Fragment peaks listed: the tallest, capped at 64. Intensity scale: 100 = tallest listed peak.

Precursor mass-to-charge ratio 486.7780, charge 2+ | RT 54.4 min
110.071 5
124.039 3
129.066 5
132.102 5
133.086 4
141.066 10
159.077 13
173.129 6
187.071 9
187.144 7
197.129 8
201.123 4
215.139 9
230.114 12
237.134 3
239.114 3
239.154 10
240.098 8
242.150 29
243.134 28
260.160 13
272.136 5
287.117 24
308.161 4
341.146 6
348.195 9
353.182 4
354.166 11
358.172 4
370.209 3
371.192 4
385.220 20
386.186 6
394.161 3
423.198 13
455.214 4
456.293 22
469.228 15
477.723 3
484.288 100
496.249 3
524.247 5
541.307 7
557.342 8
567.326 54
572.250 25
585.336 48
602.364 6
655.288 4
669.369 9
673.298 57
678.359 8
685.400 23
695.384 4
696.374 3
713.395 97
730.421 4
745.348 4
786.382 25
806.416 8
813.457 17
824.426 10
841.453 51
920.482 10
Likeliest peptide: RDLVTQQL
How sure: 0.99
Mods: none; Formula: C41H73N13O14; Calculated mass: 971.5400 Da; Precursor error: +1.5 ppm; Matched intensity: 62%; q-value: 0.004; Species: Homo sapiens; Observed mass: 971.541 Da; Order not shown by the fragments: R1-D2
Fragment annotation: 484.29 [b4], 713.40 [b6], 567.33 [b5-H2O], 841.45 [b7], 585.34 [b5], 242.15 [y2-H2O], 243.13 [y2-NH3], 685.40 [a6], 456.29 [a4], 385.22 [b3], 813.46 [a7], 260.16 [y2], 230.11 [int TQ], 824.43 [b7-NH3], 348.20 [b6-H2O 2+], 557.34 [a5], 173.13 [int VT-CO], 132.10 [y1], 272.14 [b2], 695.38 [b6-H2O], 358.17 [int TQQ], 201.12 [int VT], 371.19 [y3-NH3], 370.21 [y3-H2O], 696.37 [b6-NH3]
Probable co-eluting peptide: GEITGEVHM [z=2] - 187.07 [b2], 287.12 [y2], 386.19 [y3], 572.25 [y5], 673.30 [y6], 786.38 [y7]

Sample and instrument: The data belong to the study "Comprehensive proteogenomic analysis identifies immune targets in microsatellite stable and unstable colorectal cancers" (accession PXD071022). The biological source of the sample is Homo sapiens. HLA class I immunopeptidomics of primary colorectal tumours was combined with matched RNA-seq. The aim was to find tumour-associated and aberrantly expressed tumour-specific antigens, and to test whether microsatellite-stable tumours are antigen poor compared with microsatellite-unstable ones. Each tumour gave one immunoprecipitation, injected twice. Sample details: material: primary tumor tissue (colon); clinical group: colorectal adenocarcinoma; extract: HLA class I peptides (W6/32 immunoprecipitation). No protease step here; the peptides were measured undigested. For these measurements the instrument was Orbitrap Ascend.